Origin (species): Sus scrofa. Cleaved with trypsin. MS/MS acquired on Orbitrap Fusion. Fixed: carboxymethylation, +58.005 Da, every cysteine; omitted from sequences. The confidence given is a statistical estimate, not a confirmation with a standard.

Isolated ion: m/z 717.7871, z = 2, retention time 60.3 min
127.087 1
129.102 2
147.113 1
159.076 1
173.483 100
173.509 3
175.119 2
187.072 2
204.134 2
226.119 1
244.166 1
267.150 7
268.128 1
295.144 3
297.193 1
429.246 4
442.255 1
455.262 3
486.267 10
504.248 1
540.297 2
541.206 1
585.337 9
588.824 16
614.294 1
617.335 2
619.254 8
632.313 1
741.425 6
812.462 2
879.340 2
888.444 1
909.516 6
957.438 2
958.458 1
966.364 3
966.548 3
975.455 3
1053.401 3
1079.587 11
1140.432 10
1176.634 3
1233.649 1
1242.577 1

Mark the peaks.
175.119 [y1]; 619.254 [y5]; 879.340 [y7]; 966.364 [y8]; 1053.401 [y9]; 1140.432 [y10]; 295.144 [b2]; 267.150 [a2]

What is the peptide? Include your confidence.
FFSSSCVPCADR (99%)

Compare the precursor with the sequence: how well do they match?
Taking 717.7869 as the calculated m/z, the error equals +0.3 ppm.